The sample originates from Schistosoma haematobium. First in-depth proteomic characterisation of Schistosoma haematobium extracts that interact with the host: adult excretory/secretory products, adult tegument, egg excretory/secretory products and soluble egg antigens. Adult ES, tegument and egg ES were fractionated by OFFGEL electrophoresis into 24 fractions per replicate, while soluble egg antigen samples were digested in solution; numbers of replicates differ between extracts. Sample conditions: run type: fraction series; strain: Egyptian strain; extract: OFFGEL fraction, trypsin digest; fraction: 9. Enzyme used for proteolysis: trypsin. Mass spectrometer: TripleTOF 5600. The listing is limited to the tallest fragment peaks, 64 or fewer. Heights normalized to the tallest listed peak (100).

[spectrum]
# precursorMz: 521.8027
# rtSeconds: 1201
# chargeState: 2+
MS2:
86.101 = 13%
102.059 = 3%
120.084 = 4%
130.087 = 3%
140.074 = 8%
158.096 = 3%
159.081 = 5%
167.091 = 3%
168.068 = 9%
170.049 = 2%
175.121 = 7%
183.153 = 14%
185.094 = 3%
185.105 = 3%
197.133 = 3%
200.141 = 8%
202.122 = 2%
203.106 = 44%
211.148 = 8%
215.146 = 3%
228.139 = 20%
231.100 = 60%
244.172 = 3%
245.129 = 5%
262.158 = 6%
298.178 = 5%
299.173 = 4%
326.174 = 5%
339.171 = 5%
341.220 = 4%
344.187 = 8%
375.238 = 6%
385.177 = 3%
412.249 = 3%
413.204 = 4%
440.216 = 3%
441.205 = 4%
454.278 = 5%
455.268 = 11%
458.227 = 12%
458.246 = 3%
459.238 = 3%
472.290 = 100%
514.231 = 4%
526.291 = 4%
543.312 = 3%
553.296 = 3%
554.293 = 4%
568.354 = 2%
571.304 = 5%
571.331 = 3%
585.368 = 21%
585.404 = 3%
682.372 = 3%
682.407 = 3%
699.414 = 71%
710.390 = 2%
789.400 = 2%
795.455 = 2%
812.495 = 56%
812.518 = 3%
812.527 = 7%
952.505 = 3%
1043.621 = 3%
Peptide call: TEINIPISR, probability 99%
Modified residues: none; Calculated monoisotopic mass: 1041.5819 Da; Mass error: +8.6 ppm; Share of listed intensity explained: 73%; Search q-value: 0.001; Organism: Schistosoma haematobium; Precursor neutral mass: 1041.591 Da
Annotation:
y1 175.121
a2 203.106
y4-NH3²⁺ 228.139
b2 231.100
y2-NH3 245.129
internal PIS 298.178
b3-H2O 326.174
internal INI 341.220
b3 344.187
y3 375.238
b4-H2O 440.216
b4-NH3 441.205
y4-H2O 454.278
y4-NH3 455.268
b4 458.227
y4 472.290
a5 543.312
b5-H2O 553.296
b5-NH3 554.293
y5-NH3 568.354
b5 571.304
y5 585.368
y6 699.414
y7 812.495